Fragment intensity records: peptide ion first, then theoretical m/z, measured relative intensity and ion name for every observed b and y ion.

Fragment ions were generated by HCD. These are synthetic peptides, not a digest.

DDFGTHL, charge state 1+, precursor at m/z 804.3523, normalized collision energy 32
231.061 0.02 b2,
269.161 1.00 y2,
370.208 0.15 y3,
378.130 0.05 b3,
427.230 0.13 y4,
435.151 0.07 b4,
536.199 0.05 b5,
574.298 0.32 y5,
673.258 0.22 b6,
689.325 0.06 y6

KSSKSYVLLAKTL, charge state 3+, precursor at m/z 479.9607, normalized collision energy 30
132.102 0.19 y1,
216.134 0.19 b2,
233.150 0.50 y2,
273.186 0.12 y5++,
303.166 0.12 b3,
329.729 0.15 y6++,
341.182 0.19 b6++,
361.245 0.46 y3,
390.716 0.35 b7++,
431.261 0.27 b4,
432.282 1.00 y4,
447.258 0.35 b8++,
503.800 0.12 b9++,
518.293 0.08 b5,
545.366 1.00 y5,
655.390 0.19 y12++,
658.450 0.92 y6,
681.357 0.27 b6,
757.518 0.08 y7,
780.425 0.42 b7,
893.509 0.27 b8,
1006.593 0.08 b9,
1007.614 0.08 y9,
1077.630 0.12 b10

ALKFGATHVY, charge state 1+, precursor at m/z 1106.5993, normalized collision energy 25
418.208 0.10 y3,
519.256 0.12 y4,
588.350 0.05 b6,
590.293 0.03 y5,
647.315 0.13 y6,
689.398 0.15 b7,
794.383 0.17 y7,
826.457 0.40 b8,
922.478 0.09 y8,
925.525 1.00 b9

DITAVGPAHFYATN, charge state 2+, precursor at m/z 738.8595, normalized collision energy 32
133.061 0.85 y1,
229.118 1.00 b2,
234.108 0.63 y2,
305.146 0.09 y3,
330.166 0.89 b3,
401.203 0.65 b4,
468.209 0.04 y4,
500.271 0.13 b5,
557.293 0.06 b6,
615.277 0.04 y5,
681.346 0.04 y13++,
752.336 0.26 y6,
823.373 0.02 y7,
862.442 0.13 b9,
920.426 0.30 y8,
977.448 0.85 y9,
1009.510 0.13 b10,
1076.516 0.30 y10,
1147.553 0.15 y11,
1172.573 0.19 b11,
1243.611 0.15 b12,
1248.601 0.13 y12

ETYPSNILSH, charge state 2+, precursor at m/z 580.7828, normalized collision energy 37
156.077 0.91 y1,
231.098 0.36 b2,
243.109 1.00 y2,
356.193 0.65 y3,
384.206 0.97 y7++,
465.738 0.06 y8++,
469.277 0.17 y4,
583.320 0.25 y5,
670.352 0.57 y6,
767.405 0.79 y7,
930.468 0.08 y8

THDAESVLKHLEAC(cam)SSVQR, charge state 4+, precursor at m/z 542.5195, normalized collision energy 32
175.119 0.19 y1,
239.114 0.41 b2,
303.178 0.29 y2,
354.141 0.13 b3,
368.674 0.09 y6++,
402.246 0.29 y3,
425.178 0.03 b4,
454.233 0.15 b12+++,
477.912 0.10 b13+++,
489.278 0.52 y4,
525.256 0.03 y9++,
531.256 0.05 b14+++,
554.221 0.18 b5,
559.783 0.16 b10++,
576.310 1.00 y5,
593.785 0.17 y10++,
616.325 0.14 b11++,
641.253 0.19 b6,
657.833 0.08 y11++,
680.846 0.13 b12++,
689.341 0.05 y18+++,
714.375 0.10 y12++,
716.365 0.27 b13++,
736.341 0.35 y6,
740.321 0.12 b7,
796.380 0.11 b14++,
807.378 0.31 y7,
853.405 0.09 b8,
936.420 0.05 y8,
1049.504 0.05 y9

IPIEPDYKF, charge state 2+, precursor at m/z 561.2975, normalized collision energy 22
166.086 0.05 y1,
211.144 0.10 b2,
294.181 0.03 y2,
324.228 0.03 b3,
453.271 0.09 b4,
456.229 0.02 y7++,
457.245 0.24 y3,
478.758 0.08 b8++,
504.755 1.00 y8++,
665.350 0.27 b6,
669.324 0.14 y5,
798.367 0.08 y6,
828.414 0.17 b7,
911.451 0.15 y7,
956.509 0.06 b8,
1008.504 0.11 y8